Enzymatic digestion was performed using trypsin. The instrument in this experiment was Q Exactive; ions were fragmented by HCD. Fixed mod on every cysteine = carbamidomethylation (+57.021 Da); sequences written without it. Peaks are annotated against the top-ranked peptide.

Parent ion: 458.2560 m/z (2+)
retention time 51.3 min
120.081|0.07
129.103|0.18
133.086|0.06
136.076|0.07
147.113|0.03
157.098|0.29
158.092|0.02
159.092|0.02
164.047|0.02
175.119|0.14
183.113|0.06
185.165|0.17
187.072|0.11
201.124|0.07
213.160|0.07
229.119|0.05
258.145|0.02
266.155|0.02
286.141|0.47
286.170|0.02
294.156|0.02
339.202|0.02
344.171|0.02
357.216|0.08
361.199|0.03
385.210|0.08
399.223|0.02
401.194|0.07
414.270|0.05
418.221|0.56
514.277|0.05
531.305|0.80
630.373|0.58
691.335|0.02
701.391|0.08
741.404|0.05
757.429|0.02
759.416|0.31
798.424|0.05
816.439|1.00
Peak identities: 175.119 (y1 +R); 361.199 (y2 +W); 418.221 (y3 +G); 531.305 (y4 +I); 266.155 (y4^2+); 630.373 (y5 +V); 759.416 (y6 +E); 816.439 (y7 +G); 157.098 (b2 +VG); 286.141 (b3 +E); 385.210 (b4 +V); 158.092 (y1-NH3); 344.171 (y2-NH3); 401.194 (y3-NH3); 514.277 (y4-NH3); 798.424 (y7-H2O); 129.103 (a2); 258.145 (a3); 357.216 (a4); 185.165 (VI-CO internal); 187.072 (GE internal); 201.124 (EV-CO internal); 213.160 (VI internal); 229.119 (EV internal); 399.223 (GEVI internal); 159.092 (imm W)
Assignment: VGEVIGWR
Assignment confidence: 99%
Mods: none
Molecular formula: C42H66N12O11
Theoretical neutral mass: 914.4974 Da
Precursor error: +0.1 ppm
Share of listed intensity explained: 90%
Cleavages seen: 7 of 7
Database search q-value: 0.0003